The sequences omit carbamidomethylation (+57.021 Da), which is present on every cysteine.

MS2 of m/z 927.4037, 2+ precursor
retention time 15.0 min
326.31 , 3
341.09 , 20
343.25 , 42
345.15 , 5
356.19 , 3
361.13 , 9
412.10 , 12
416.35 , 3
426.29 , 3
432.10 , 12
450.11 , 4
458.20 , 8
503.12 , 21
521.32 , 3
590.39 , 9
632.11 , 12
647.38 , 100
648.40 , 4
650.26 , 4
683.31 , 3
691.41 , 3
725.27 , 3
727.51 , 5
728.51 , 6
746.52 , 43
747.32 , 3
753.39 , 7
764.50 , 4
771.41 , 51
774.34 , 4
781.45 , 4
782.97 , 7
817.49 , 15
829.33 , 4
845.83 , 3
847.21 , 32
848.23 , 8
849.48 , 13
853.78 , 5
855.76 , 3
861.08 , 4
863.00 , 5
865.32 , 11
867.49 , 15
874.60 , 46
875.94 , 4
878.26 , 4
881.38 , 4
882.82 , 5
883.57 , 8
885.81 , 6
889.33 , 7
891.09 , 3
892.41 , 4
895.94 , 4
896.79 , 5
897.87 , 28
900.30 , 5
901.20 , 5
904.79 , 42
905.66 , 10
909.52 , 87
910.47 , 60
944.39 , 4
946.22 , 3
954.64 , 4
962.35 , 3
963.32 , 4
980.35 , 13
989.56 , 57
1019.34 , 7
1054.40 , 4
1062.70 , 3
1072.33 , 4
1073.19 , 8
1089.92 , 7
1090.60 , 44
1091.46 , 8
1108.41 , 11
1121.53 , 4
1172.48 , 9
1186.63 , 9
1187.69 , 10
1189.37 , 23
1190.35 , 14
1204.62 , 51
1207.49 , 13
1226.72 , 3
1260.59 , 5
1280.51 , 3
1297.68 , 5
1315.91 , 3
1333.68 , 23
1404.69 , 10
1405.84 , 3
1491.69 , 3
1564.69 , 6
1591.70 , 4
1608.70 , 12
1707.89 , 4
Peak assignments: y7 = 647.38; y11 = 989.56; y13 = 1204.62; y10 = 874.60; y12 = 1090.60; y8 = 746.52; b7-18 = 847.21; y14 = 1333.68; b11-18 = 1189.37; b4-18 = 503.12; y9 = 817.49; b11-18 isotope = 1190.35; b11 = 1207.49; b8 = 980.35; b3-18 = 432.10; b5-18 = 632.11; b16 = 1608.70; b10 = 1108.41; b7 = 865.32; y13-17 = 1187.69; y15 = 1404.69; y13-18 = 1186.63; y6 = 590.39; y12 isotope = 1091.46; y16^2 = 782.97; b9-18 = 1019.34; y16 = 1564.69; y8-18 = 728.51; y17^2 = 863.00; y3 = 345.15; y7 isotope = 648.40; b3 = 450.11; b8-17 = 963.32; b16-17 = 1591.70; b5 = 650.26; b15-18 = 1491.69; b8-18 = 962.35; y4 = 416.35; y15 isotope = 1405.84
ID: ECCAENTN[+0.9840]GAVGSSAVVK - 99%
Mods: deamidation on N8
Formula: C72H120N22O31S2
Theoretical neutral mass: 1852.7931 Da
Error: -0.2 ppm
Matched intensity: 52%
Bonds covered: 15 of 17
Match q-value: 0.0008
Organism: Trypanosoma brucei
Measured neutral mass: 1852.793 Da
Residues the ladder does not order: V17-K18

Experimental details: Species sampled: Trypanosoma brucei brucei TREU927. Affinity-purified small subunit assembly intermediate of the Trypanosoma brucei mitochondrial ribosome was analysed by LC-MS/MS to inventory mitoribosomal proteins and maturation factors. The inventory supported a cryo-EM structure. No comparison groups are designed. Proteins were digested with trypsin. Note that the instrument was LTQ Orbitrap Elite. Fragments were measured at unit resolution, so match them within 0.5 m/z.